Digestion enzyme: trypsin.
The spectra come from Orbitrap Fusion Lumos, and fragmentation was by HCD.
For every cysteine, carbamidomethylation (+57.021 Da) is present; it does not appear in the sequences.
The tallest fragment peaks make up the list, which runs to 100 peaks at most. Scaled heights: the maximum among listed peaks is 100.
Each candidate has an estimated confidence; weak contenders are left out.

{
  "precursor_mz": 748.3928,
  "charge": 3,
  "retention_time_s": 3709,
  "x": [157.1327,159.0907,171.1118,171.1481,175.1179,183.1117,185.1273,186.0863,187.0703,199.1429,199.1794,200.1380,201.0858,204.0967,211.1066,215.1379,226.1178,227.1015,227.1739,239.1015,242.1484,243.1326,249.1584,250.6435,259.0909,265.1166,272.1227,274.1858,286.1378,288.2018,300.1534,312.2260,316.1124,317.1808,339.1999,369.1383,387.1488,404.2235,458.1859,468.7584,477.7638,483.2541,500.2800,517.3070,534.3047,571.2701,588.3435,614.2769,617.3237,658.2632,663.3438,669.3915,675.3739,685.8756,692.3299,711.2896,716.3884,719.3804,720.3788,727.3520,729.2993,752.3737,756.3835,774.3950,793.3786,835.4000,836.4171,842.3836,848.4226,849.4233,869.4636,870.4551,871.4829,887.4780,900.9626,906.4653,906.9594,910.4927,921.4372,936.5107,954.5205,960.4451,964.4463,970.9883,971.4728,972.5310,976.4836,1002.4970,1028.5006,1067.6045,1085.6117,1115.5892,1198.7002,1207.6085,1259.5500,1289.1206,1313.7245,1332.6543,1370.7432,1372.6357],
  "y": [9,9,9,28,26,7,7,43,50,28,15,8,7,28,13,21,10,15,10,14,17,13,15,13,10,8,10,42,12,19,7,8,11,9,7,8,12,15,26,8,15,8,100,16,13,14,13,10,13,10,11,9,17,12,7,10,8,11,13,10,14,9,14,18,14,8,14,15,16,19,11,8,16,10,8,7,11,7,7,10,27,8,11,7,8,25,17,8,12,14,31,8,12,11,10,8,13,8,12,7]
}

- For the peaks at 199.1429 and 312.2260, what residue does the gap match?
  The observed gap, 113.0831, agrees with the residue mass of leucine or isoleucine (L/I), 113.0841.

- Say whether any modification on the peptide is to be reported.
  No, none.

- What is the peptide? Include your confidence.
  VVINKDTTTIIDGVGEEAAIQG
Assignment confidence: firm, 99%
Other candidates: n/a

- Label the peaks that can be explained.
  y2-NH3 at 187.0703 | y2-H2O at 186.0863 | b10 at 1085.6117 | b2 at 199.1429 | y2 at 204.0967 | a2 at 171.1481 | b9-H2O at 954.5205 | b9 at 972.5310 | b8 at 871.4829 | b9-H2O++ at 477.7638 | y6-NH3 at 571.2701 | b10-H2O at 1067.6045 | b12 at 1313.7245 | b10-H2O++ at 534.3047 | b13++ at 685.8756 | IDG internal at 286.1378 | b11 at 1198.7002 | b13 at 1370.7432 | GEEA internal at 387.1488 | GEE internal at 316.1124 | DGV internal at 272.1227 | b6 at 669.3915 | y3 at 317.1808 | b3 at 312.2260 | y3-NH3 at 300.1534

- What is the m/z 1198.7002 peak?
  That's b11 at m/z 1198.7002, in other words the first 11 residues (VVINKDTTTII), charge 1+.